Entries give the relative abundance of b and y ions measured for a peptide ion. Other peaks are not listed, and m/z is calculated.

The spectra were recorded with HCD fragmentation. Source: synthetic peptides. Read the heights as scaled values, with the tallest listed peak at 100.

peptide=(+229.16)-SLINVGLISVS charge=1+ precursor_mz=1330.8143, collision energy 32
add_peak(317.202, 13) b1
add_peak(430.286, 34) b2
add_peak(543.370, 40) b3
add_peak(657.413, 93) b4
add_peak(756.482, 67) b5
add_peak(813.503, 70) b6
add_peak(926.587, 100) b7
add_peak(1039.671, 73) b8
add_peak(1126.703, 39) b9
add_peak(1225.772, 9) b10

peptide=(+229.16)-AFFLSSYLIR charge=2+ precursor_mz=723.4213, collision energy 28
add_peak(175.119, 100) y1
add_peak(301.207, 73) b1
add_peak(448.276, 53) b2
add_peak(595.344, 32) b3
add_peak(651.382, 11) y5
add_peak(708.428, 68) b4
add_peak(738.414, 32) y6
add_peak(795.460, 8) b5
add_peak(851.499, 27) y7
add_peak(882.492, 22) b6
add_peak(998.567, 32) y8
add_peak(1045.556, 32) b7
add_peak(1145.635, 58) y9
add_peak(1158.640, 46) b8
add_peak(1271.724, 38) b9

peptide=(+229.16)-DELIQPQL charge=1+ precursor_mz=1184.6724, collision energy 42
add_peak(260.160, 1) y2
add_peak(345.197, 35) b1
add_peak(357.213, 2) y3
add_peak(474.240, 100) b2
add_peak(587.324, 42) b3
add_peak(700.408, 6) b4
add_peak(828.466, 1) b5

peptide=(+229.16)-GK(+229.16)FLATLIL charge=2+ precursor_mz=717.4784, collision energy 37
add_peak(245.186, 6) y2
add_peak(452.805, 13) b4^2+
add_peak(488.323, 32) b5^2+
add_peak(530.355, 7) y5
add_peak(538.847, 100) b6^2+
add_peak(595.389, 70) b7^2+
add_peak(644.450, 2) b2
add_peak(651.931, 24) b8^2+
add_peak(791.518, 2) b3
add_peak(904.602, 4) b4
add_peak(975.639, 4) b5
add_peak(1076.687, 7) b6
add_peak(1189.771, 3) b7